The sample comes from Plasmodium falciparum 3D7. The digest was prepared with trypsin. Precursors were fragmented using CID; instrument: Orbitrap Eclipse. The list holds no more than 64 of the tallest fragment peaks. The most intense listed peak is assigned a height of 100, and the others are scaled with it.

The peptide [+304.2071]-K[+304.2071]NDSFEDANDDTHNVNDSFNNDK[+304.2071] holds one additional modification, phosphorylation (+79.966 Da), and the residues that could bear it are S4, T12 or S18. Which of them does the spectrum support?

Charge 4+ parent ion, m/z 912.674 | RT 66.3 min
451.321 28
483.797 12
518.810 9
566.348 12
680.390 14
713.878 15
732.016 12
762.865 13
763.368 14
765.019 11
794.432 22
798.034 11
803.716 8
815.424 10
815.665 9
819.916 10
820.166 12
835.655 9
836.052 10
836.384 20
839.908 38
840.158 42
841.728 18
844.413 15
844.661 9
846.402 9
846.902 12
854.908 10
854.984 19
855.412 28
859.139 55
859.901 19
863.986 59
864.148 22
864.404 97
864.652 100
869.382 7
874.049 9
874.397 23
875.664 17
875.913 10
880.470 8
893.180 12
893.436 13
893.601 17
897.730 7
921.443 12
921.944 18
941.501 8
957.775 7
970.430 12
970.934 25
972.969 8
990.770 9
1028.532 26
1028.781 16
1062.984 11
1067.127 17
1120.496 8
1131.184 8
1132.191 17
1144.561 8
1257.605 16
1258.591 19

Modified at S4: [+304.2071]-K[+304.2071]NDS[+79.9663]FEDANDDTHNVNDSFNNDK[+304.2071]. What is seen for b7²⁺ at 762.865, b9²⁺ at 855.412 and b11²⁺ at 970.430 fits S4 and does not fit T12. On the basis of b9²⁺ at 855.412, y6 at 1028.532 and y8 at 1257.605, the site that fits is S4, not S18.

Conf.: very high, 99%
What each peak is:
y1 451.321
b3²⁺ 483.797
y2 566.348
y3 680.390
b7-H3PO4²⁺ 713.878
b7²⁺ 762.865
b7²⁺ iso1 763.368
y4 794.432
b9-H2O²⁺ 846.402
b9-NH3²⁺ 846.902
y12²⁺ 854.908
b9²⁺ 855.412
b17³⁺ 874.049
b11-H3PO4²⁺ 921.443
b11-H3PO4²⁺ iso1 921.944
y5 941.501
b11²⁺ 970.430
b11²⁺ iso1 970.934
y6 1028.532
y8 1257.605